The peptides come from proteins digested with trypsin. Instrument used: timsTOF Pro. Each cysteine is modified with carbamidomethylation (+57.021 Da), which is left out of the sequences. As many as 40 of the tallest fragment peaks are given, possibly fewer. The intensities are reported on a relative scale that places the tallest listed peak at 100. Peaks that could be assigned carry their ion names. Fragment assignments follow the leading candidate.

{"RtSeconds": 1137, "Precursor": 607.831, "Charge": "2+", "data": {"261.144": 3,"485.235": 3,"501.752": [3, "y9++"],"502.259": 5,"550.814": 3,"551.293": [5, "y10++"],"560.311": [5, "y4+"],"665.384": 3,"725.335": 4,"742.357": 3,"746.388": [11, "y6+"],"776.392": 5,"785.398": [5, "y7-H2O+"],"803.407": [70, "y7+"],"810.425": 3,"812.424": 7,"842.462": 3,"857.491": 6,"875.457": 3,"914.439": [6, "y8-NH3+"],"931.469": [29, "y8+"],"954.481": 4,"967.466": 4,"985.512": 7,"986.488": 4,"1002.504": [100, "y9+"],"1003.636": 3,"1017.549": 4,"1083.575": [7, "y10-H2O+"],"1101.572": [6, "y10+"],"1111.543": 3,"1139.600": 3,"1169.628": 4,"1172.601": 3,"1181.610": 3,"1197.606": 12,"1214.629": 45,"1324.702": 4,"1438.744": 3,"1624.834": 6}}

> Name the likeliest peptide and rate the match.
LVAQGGEWINK [0.99]

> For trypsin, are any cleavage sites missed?
Missed cleavages: none.

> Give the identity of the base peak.
The signal at m/z 1002.504 corresponds to y9+, namely the last 9 residues (AQGGEWINK), charge 1+.

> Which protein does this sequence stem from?
asparagine synthase (glutamine-hydrolyzing) (AM587_10011899, A0A0W8BX74), residues 258 to 268 (other genes whose proteins hold it: 1).

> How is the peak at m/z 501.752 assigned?
That's y9++ at m/z 501.752, in other words the last 9 residues (AQGGEWINK), charge 2+.